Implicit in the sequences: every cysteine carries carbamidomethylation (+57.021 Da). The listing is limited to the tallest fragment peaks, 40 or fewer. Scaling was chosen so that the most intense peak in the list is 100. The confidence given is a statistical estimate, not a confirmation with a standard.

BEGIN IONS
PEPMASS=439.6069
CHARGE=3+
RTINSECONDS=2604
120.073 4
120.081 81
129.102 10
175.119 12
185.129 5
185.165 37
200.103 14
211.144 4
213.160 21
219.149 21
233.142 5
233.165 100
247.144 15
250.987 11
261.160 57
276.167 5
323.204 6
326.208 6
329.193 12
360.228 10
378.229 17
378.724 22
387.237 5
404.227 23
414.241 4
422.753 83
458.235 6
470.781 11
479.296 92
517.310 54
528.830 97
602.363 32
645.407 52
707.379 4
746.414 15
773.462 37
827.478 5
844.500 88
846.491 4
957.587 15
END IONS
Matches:
* LFVIAQKIQTR | almost certain
Modifications: none
Formula: C61H105N17O15
Bond coverage: 10 of 10
Protein: Probable U3 small nucleolar RNA-associated protein 11 (UTP11, Q9Y3A2)
Protein positions: 212-222
Protein's organism: Homo sapiens
Identified fragments:
  233.165 a2
  528.830 y9++
  479.296 y8++
  844.500 y7
  422.753 y7++
  120.081 imm. F
  261.160 b2
  517.310 y4
  645.407 y5
  185.165 int. VI-CO
  773.462 y6
  602.363 y10++
  404.227 y3
  378.724 y6-NH3++
  219.149 int. FV-CO
  213.160 int. VI
  378.229 y6-H2O++
  247.144 int. FV
  957.587 y8
  200.103 int. AQ
  175.119 y1
  470.781 y8-NH3++
  360.228 b3
  323.204 y5++
  276.167 y2
  827.478 y7-NH3
  185.129 int. IA
  387.237 y6++
  414.241 y7-NH3++

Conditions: Species: Homo sapiens. The digest was prepared with trypsin. Precursors were fragmented using HCD.